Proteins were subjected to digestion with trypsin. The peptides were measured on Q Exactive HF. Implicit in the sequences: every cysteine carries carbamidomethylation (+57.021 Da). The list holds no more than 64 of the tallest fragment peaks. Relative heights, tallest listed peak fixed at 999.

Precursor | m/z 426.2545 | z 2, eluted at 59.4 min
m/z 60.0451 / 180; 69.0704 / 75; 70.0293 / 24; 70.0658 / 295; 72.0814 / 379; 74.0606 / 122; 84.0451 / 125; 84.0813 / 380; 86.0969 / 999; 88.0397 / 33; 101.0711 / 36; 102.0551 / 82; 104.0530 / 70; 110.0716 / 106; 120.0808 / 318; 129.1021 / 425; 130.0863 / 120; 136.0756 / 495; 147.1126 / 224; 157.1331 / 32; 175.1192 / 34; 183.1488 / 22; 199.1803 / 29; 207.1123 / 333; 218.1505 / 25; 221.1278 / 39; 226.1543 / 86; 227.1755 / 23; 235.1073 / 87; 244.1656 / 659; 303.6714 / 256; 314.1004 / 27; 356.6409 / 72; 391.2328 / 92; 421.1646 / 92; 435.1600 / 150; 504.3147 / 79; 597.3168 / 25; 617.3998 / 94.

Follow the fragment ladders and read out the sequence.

The 2+ precursor ion, m/z 426.2545, has neutral mass 850.494 Da.

y series, read from the C-terminus, starting from water plus a proton (19.018):
y1 147.1126: +128.0948 = K
y2 244.1656: +97.0530 = P
y3 391.2328: +147.0672 = F
y4 504.3147: +113.0819 = L/I
y5 617.3998: +113.0851 = L/I
Final y -> MH+: 234.10 = tentatively A + Y, or F + S, or H + P, order unknown

Reading, N- to C-terminus: [gap 234.10]LLFPK (unresolved stretches are given as masses). Read L as L or I.

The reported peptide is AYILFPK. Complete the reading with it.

234.10 = AY (calculated 234.100)
The peptide's calculated mass is 850.495 Da.

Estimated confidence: 0.99
Peak assignments:
ion	m/z
y1	147.1126
y2	244.1656
y3	391.2328
y4	504.3147
y5	617.3998
b2	235.1073
y1-H2O	129.1021
y1-NH3	130.0863
y2-H2O	226.1543
a2	207.1123
internal IL-CO	199.1803
internal IL	227.1755
Imm-P	70.0658
Imm-K-NH3	84.0813
Imm-L/I	86.0969
Imm-F	120.0808
Imm-Y	136.0756